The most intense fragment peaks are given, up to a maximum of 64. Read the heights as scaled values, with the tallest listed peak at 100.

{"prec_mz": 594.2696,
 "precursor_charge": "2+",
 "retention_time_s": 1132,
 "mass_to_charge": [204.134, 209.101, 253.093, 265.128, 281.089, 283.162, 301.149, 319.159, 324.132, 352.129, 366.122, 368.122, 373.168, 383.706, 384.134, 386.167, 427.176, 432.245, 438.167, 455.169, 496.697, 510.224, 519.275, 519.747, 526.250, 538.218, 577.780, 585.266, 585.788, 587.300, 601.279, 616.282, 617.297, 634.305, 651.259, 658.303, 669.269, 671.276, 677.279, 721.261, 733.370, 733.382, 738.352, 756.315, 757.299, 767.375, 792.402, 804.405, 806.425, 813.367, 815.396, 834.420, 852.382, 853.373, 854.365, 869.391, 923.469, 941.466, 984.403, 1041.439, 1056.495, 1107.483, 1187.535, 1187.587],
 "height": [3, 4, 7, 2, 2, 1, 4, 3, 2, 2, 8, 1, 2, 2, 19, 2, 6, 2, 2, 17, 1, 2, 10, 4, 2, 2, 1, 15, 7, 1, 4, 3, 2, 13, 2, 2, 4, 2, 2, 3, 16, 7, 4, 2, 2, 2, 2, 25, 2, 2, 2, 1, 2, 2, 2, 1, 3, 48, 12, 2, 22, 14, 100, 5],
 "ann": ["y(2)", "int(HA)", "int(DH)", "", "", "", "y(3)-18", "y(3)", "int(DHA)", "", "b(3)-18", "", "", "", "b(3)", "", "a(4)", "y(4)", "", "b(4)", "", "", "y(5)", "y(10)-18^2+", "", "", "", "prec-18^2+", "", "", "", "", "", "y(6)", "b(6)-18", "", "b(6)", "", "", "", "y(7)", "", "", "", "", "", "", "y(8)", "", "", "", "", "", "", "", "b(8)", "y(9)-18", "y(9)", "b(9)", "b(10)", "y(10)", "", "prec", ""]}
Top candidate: MDHAVDSLDGK
Confidence: 99%
Also possible: none
PTMs: none
Monoisotopic mass: 1186.5288 Da
Precursor error: -3.5 ppm
Intensity explained: 77%
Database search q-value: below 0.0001
Taxon: Caulobacter vibrioides
Precursor neutral mass: 1186.525 Da

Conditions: Taxon: Caulobacter vibrioides NA1000. Experimental condition: strain: NA1000; material: whole cells. Enzymatic digestion was performed using trypsin. Instrument used: timsTOF Pro.